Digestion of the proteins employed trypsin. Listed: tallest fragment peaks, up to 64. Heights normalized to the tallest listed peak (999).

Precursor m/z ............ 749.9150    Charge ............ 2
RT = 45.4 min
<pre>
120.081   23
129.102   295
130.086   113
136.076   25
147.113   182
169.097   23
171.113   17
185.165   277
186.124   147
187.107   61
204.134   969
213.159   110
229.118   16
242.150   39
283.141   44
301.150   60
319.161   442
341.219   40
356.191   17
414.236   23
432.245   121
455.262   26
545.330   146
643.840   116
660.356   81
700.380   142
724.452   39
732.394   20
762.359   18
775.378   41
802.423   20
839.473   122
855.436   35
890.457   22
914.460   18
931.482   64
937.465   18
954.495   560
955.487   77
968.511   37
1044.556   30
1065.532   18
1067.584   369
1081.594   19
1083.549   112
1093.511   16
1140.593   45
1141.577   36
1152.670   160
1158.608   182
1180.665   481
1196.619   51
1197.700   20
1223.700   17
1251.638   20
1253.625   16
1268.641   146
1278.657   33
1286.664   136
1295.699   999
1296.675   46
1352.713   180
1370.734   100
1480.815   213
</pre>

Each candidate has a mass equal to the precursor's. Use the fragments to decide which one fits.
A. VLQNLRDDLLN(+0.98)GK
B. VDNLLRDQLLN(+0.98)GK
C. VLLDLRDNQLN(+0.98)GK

A, i.e. VLQNLRDDLLN(+0.98)GK. Count the b and y ions that match: 23 for A, 11 for B and 12 for C.

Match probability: 99%
Fragment annotation:
- 129.102: y1-H2O
- 130.086: y1-NH3
- 147.113: y1
- 185.165: a2
- 186.124: y2-H2O
- 187.107: y2-NH3
- 204.134: y2
- 213.159: b2
- 229.118: int DL
- 242.150: int LQ
- 301.150: y3-H2O
- 319.161: y3
- 341.219: b3
- 356.191: int LQN
- 414.236: y4-H2O
- 432.245: y4
- 455.262: b4
- 545.330: y5
- 643.840: y11++
- 660.356: y6
- 700.380: y12++
- 724.452: b6
- 775.378: y7
- 839.473: b7
- 914.460: y8-NH3
- 931.482: y8
- 937.465: b8-NH3
- 954.495: b8
- 1044.556: y9
- 1067.584: b9
- 1140.593: y10-H2O
- 1141.577: y10-NH3
- 1152.670: a10
- 1158.608: y10
- 1180.665: b10
- 1278.657: b11-NH3
- 1286.664: y11
- 1295.699: b11
- 1352.713: b12